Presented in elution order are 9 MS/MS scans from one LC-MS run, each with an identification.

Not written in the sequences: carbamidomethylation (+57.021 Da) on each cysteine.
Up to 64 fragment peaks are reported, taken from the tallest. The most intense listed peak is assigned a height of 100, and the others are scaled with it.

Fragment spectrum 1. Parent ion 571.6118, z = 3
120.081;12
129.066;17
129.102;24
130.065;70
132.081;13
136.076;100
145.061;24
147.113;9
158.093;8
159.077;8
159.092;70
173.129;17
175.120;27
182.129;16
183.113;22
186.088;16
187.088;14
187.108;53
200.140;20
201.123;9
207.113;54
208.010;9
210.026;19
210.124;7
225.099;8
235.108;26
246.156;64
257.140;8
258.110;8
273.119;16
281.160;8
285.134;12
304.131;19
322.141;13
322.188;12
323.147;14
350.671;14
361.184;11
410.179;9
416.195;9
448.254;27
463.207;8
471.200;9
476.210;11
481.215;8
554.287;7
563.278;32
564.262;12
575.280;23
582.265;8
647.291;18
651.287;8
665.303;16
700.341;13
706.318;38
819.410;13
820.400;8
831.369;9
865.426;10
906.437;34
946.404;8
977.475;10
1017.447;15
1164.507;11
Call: QVAIHFADMHDTATR
Probability correct: 0.99
Theoretical neutral mass: 1711.8100 Da
Precursor error: +2.1 ppm
Cleavages seen: 9 of 14
Interpreted peaks:
120.081  immonium F
158.093  y1-NH3
175.120  y1
200.140  a2
210.124  b2-H2O
281.160  b3-H2O
350.671  y6 2+
416.195  y7 2+
448.254  y4
563.278  y5
651.287  y11 2+
700.341  y6
831.369  y7
865.426  b8-NH3
946.404  y8
1017.447  y9
1164.507  y10

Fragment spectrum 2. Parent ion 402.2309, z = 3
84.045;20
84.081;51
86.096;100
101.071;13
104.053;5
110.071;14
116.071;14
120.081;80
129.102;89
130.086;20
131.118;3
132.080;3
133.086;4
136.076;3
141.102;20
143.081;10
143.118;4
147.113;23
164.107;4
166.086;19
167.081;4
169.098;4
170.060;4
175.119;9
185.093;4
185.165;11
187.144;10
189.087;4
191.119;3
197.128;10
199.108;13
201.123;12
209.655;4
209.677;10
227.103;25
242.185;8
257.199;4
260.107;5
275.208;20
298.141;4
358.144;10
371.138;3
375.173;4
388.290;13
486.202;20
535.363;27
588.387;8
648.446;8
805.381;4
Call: APEMQIFLKK
Probability correct: 0.99
Theoretical neutral mass: 1203.6686 Da
Precursor error: +1.9 ppm
Cleavages seen: 7 of 9
Interpreted peaks:
84.045  immonium E-H2O
84.081  immonium K-NH3
86.096  immonium L/I
101.071  immonium Q
104.053  immonium M
120.081  immonium F
129.102  y1-H2O
130.086  y1-NH3
141.102  a2
147.113  y1
169.098  b2
199.108  int(PE-CO)
227.103  int(PE)
242.185  int(LK)
257.199  y2-H2O
260.107  int(MQ)
275.208  y2
298.141  b3
358.144  int(PEM)
388.290  y3
486.202  int(PEMQ)
535.363  y4
648.446  y5

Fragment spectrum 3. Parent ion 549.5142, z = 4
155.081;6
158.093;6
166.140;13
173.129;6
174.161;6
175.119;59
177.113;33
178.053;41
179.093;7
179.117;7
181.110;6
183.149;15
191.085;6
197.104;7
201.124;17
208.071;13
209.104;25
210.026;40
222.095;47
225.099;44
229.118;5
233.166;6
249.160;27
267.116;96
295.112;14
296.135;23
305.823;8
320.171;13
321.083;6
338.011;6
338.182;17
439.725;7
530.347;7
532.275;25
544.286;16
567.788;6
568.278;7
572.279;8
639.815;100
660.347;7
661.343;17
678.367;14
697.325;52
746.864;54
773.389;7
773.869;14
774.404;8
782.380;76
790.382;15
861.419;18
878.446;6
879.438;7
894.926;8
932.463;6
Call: MYLSHAVDGSANAAEEAFRR
Probability correct: 0.99
Theoretical neutral mass: 2194.0225 Da
Precursor error: +2.3 ppm
Cleavages seen: 10 of 19
Interpreted peaks:
158.093  y1-NH3
173.129  int(LS-CO)
175.119  y1
181.110  int(HA-CO)
197.104  int(SH-CO)
201.124  int(LS)
209.104  int(HA)
225.099  int(SH)
267.116  a2
295.112  b2
296.135  int(SHA)
320.171  int(LSH-H2O)
338.182  int(LSH)
439.725  y7 2+
532.275  y9 2+
567.788  y10 2+
639.815  y12 2+
661.343  y5-NH3
678.367  y5
697.325  y13 2+
746.864  y14 2+
773.869  y15-NH3 2+
782.380  y15 2+
790.382  y6-NH3
861.419  y7-NH3
878.446  y7
932.463  y8-NH3

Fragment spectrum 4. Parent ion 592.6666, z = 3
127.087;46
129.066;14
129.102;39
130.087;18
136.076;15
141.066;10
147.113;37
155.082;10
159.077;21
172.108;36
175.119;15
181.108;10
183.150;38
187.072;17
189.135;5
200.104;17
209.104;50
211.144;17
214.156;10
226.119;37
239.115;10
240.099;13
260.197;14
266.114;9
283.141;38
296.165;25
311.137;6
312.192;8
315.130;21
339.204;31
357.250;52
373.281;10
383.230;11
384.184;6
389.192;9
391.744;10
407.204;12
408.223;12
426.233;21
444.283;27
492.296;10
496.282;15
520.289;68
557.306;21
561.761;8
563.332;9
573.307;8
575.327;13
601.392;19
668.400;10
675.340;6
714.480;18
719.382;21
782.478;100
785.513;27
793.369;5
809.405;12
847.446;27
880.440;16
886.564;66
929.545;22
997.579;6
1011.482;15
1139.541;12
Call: HAPTLAQQFPQLSPLK
Probability correct: 0.99
Theoretical neutral mass: 1774.9730 Da
Precursor error: +2.8 ppm
Cleavages seen: 11 of 15
Interpreted peaks:
129.102  y1-H2O
130.087  y1-NH3
147.113  y1
181.108  a2
209.104  b2
260.197  y2
296.165  b6 2+
312.192  int(PTL)
339.204  int(PQL)
357.250  y3
383.230  y7-NH3 2+
389.192  b4-H2O
391.744  y7 2+
407.204  b4
426.233  int(PQLS)
444.283  y4
492.296  a5
520.289  b5
668.400  y6-NH3
719.382  b7
782.478  y7
847.446  b8
929.545  y8

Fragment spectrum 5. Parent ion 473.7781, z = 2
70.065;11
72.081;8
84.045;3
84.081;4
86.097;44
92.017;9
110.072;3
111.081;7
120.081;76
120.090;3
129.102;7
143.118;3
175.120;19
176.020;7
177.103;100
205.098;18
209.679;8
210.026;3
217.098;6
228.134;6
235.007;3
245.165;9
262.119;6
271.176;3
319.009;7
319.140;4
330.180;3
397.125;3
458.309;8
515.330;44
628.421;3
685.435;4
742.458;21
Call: GFGGLGGILR
Probability correct: 0.90
Other candidates: GFGGIGGILR - 0.10
These differ only by I and L, which have the same mass.
Theoretical neutral mass: 945.5396 Da
Precursor error: +2.2 ppm
Cleavages seen: 6 of 9
Interpreted peaks for the leading candidate:
86.097  immonium L/I
120.081  immonium F
175.120  y1
177.103  a2
205.098  b2
228.134  int(GGL)
262.119  b3
271.176  y2-NH3
319.140  b4
458.309  y4
515.330  y5
628.421  y6
685.435  y7
742.458  y8

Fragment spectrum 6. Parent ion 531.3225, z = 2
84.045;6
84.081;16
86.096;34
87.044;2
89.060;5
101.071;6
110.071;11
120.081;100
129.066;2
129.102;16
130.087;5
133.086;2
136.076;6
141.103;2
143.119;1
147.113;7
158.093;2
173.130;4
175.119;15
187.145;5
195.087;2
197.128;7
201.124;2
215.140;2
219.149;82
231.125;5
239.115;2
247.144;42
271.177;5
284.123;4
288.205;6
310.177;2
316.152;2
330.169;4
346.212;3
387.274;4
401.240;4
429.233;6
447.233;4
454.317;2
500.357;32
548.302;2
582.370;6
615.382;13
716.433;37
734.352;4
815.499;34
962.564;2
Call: VFVTDLVIR
Probability correct: 0.99
Theoretical neutral mass: 1060.6281 Da
Precursor error: +2.2 ppm
Cleavages seen: 8 of 8
Interpreted peaks:
86.096  immonium L/I
120.081  immonium F
158.093  y1-NH3
173.130  int(VT-CO)
175.119  y1
201.124  int(VT)
219.149  a2
247.144  b2
271.177  y2-NH3
288.205  y2
316.152  int(VTD)
330.169  int(TDL)
346.212  b3
387.274  y3
429.233  int(VTDL)
500.357  y4
615.382  y5
716.433  y6
815.499  y7
962.564  y8

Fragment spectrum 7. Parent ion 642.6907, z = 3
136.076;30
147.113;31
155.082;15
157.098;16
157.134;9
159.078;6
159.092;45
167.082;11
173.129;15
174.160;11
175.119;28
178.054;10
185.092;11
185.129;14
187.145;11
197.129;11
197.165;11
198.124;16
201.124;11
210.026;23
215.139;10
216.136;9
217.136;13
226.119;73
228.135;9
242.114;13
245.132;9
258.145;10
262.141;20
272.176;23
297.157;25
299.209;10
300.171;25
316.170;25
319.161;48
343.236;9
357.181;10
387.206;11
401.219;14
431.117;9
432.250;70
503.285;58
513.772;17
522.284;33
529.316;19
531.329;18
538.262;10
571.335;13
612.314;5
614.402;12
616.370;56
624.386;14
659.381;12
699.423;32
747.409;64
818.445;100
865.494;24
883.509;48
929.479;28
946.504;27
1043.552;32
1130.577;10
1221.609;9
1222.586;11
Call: KTIWIGPSPQAMLALGDK
Probability correct: 0.99
Theoretical neutral mass: 1925.0445 Da
Precursor error: +3.0 ppm
Cleavages seen: 14 of 17
Interpreted peaks:
147.113  y1
155.082  int(GP)
157.098  int(PS-CO)
157.134  int(LA-CO)
159.092  immonium W
167.082  int(PS-H2O)
185.092  int(PS)
185.129  int(LA)
187.145  int(TI-CO)
197.129  int(TI-H2O)
198.124  int(PQ-CO)
215.139  int(TI)
217.136  int(ML-CO)
226.119  int(PQ)
242.114  int(GPS)
245.132  int(ML)
262.141  y2
297.157  int(PQA)
300.171  y6-NH3 2+
316.170  int(AML)
319.161  y3
343.236  b3
357.181  int(ALGD)
387.206  int(AMLA)
401.219  y8-NH3 2+
432.250  y4
503.285  y5
513.772  y10-NH3 2+
522.284  y10 2+
529.316  b4
616.370  y6
624.386  b5-H2O
699.423  b6
747.409  y7
818.445  y8
865.494  b8-H2O
883.509  b8
929.479  y9-NH3
946.504  y9
1043.552  y10
1130.577  y11

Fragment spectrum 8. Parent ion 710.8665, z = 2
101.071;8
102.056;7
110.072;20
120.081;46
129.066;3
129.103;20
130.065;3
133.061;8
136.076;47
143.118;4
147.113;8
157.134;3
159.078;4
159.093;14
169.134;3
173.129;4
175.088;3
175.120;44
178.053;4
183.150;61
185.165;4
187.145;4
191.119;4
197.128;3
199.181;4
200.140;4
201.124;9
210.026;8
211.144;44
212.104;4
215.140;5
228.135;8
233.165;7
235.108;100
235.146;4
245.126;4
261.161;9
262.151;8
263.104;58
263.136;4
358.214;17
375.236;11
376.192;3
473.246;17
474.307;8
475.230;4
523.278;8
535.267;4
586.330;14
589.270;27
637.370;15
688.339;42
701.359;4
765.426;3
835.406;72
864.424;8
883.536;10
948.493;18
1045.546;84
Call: DFLPLFVNANDR
Probability correct: 0.99
Theoretical neutral mass: 1419.7147 Da
Precursor error: +2.7 ppm
Cleavages seen: 8 of 11
Interpreted peaks:
120.081  immonium F
175.120  y1
183.150  int(LP-CO)
211.144  int(LP)
233.165  int(FL-CO)
235.108  a2
261.161  int(FL)
263.104  b2
358.214  int(FLP)
376.192  b3
473.246  b4
475.230  y4
523.278  y9 2+
586.330  b5
589.270  y5
688.339  y6
835.406  y7
948.493  y8
1045.546  y9

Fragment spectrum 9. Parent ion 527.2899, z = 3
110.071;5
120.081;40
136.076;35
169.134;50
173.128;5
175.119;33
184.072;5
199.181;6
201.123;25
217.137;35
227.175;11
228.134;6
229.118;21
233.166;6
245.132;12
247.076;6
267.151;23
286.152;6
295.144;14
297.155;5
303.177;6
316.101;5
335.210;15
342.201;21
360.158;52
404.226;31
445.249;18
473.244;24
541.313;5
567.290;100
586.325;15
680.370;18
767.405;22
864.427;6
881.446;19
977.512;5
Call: LMDIIINSLYTQR
Probability correct: 0.99
Theoretical neutral mass: 1578.8440 Da
Precursor error: +2.5 ppm
Cleavages seen: 11 of 12
Interpreted peaks:
136.076  immonium Y
173.128  int(SL-CO)
175.119  y1
199.181  int(II-CO)
201.123  int(SL)
217.137  a2
227.175  int(II)
228.134  int(IN)
229.118  int(DI)
245.132  b2
247.076  int(MD)
286.152  y2-NH3
303.177  y2
342.201  int(DII)
360.158  b3
404.226  y3
445.249  a4
473.244  b4
567.290  y4
586.325  b5
680.370  y5
767.405  y6
864.427  y7-NH3
881.446  y7
977.512  y8-NH3

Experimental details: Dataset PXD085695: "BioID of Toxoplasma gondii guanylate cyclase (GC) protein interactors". The origin of the sample is Toxoplasma gondii RH. Proteolysis was carried out with trypsin. Acquisition was done on Q Exactive.